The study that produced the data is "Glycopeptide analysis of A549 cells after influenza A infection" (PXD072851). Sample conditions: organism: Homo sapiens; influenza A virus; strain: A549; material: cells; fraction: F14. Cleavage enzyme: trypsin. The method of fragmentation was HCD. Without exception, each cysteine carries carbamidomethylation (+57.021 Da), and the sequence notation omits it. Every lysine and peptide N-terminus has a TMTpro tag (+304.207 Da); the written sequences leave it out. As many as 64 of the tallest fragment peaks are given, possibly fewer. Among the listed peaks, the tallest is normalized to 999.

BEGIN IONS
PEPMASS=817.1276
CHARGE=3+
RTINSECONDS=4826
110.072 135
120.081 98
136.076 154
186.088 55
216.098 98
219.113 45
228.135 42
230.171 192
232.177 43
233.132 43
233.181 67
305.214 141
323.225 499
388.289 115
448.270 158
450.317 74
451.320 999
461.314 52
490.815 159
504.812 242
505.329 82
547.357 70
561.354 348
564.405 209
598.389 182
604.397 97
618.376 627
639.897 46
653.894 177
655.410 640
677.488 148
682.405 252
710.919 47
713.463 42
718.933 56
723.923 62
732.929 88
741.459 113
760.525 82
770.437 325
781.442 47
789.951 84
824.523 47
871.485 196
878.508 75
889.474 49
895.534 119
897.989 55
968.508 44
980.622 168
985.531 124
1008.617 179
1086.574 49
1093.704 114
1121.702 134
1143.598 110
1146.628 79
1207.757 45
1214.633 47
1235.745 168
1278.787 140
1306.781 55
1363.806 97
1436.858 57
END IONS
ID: RVYATILNAGTNTDGFK (confidence 99%)
Molecular formula: C97[13C]14H179N25[15N]4O32; Calculated mass: 2448.3622 Da; Mass error: -0.5 ppm; Protein match: Fatty acid synthase (FASN, P49327); Observed mass: 2448.361 Da; Residues whose order the peaks leave open: V2-T5
Identified fragments: 451.32 is y1, 598.39 is y2, 655.41 is y3, 770.44 is y4, 871.49 is y5, 985.53 is y6, 1086.57 is y7, 1143.60 is y8, 1214.63 is y9, 461.31 is b1, 895.53 is b5, 448.27 is b5++, 1008.62 is b6, 504.81 is b6++, 1121.70 is b7, 561.35 is b7++, 1235.75 is b8, 618.38 is b8++, 1306.78 is b9, 653.89 is b9++, 1363.81 is b10, 682.41 is b10++, 732.93 is b11++, 789.95 is b12++, 897.99 is b14++, 968.51 is y6-NH3, 878.51 is b5-NH3, 723.92 is b11-H2O++, 781.44 is b12-NH3++, 889.47 is b14-NH3++, 980.62 is a6, 1093.70 is a7, 1207.76 is a8, 1278.79 is a9, 186.09 is internal NA, 216.10 is internal TN, 228.14 is internal LN, 120.08 is imm(F), 136.08 is imm(Y), 305.21 is tag ion